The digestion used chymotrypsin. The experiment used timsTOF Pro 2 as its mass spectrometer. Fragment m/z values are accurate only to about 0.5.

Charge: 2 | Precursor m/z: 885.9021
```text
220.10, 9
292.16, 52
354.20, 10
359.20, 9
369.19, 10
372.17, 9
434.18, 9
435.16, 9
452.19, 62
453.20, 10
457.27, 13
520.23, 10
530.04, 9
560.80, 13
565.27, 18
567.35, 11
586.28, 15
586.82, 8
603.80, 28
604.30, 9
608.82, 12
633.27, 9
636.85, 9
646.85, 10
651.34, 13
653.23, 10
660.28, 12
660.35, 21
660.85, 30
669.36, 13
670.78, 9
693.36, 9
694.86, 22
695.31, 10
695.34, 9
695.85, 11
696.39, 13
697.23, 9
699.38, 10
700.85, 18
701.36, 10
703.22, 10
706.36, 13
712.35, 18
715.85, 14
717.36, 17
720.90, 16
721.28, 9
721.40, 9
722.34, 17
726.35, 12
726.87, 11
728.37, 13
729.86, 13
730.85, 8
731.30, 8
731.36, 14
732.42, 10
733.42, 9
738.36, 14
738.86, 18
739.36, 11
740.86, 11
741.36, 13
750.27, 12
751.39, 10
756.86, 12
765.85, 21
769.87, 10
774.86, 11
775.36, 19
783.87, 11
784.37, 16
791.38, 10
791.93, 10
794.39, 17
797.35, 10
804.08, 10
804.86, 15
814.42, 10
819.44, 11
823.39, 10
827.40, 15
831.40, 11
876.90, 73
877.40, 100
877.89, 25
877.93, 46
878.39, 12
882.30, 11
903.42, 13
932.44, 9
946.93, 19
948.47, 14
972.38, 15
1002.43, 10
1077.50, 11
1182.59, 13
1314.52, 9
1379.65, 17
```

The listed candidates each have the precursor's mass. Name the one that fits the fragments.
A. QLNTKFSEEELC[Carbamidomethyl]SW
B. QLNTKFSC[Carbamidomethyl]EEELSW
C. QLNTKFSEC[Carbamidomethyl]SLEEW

It's A: QLNTKFSEEELC[Carbamidomethyl]SW. For the b and y ions, the match counts are 13 for A, 7 for B and 7 for C.

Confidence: almost certain
Annotated peaks:
- 876.90: precursor-H2O++
- 452.19: y3+
- 292.16: y2+
- 565.27: y4+
- 948.47: b8+
- 457.27: b4+
- 1077.50: b9+
- 567.35: b5-H2O+
- 819.44: b7+
- 453.20: y3+ M+1
- 823.39: y6+
- 434.18: y3-H2O+
- 1314.52: y10+